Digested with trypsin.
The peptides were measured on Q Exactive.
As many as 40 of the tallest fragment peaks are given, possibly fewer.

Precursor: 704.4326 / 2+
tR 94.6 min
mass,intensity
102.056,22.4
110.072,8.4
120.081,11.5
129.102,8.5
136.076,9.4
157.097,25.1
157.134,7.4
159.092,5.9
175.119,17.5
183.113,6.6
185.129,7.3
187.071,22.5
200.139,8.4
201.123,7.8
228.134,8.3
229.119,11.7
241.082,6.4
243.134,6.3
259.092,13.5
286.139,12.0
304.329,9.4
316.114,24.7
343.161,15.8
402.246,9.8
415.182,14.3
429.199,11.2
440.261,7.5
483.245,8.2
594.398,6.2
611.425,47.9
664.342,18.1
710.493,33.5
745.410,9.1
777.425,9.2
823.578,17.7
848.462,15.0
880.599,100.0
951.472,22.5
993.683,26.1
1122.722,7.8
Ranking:
* VGEELGIVPLIIR - near certain, 99%
Formula: C65H114N16O18
Monoisotopic mass: 1406.8497 Da
Error: +0.7 ppm
Bond coverage: 8 of 12
Residues the ladder does not order: V1-G2, P9-I12
Fragment ions: 880.599 y8, 611.425 y5, 710.493 y6, 993.683 y9, 157.097 b2, 316.114 int GEE, 187.071 int GE, 102.056 Imm-E, 823.578 y7, 175.119 y1, 415.182 b4, 259.092 int EE, 286.139 b3, 429.199 int GEEL, 129.102 a2, 1122.722 y10, 241.082 int EE-H2O, 243.134 int EL, 594.398 y5-NH3